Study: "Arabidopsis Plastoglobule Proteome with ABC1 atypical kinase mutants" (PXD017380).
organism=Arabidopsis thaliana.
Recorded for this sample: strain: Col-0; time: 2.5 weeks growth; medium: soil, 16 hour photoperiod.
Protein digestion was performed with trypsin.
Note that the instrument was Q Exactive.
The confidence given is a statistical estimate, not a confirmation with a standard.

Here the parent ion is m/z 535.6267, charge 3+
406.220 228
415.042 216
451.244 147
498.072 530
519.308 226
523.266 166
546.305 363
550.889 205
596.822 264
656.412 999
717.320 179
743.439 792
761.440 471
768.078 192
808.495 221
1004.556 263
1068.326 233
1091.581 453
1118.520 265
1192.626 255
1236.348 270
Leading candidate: IGEITSGGFSPNLK(cam)K (unlikely, 35%)
Neutral mass: 1603.858 Da
Assigned peaks: 546.305 [y10^2+]; 596.822 [y11^2+]; 656.412 [y5]; 743.439 [y6]; 1004.556 [y9]; 1091.581 [y10]; 1192.626 [y11]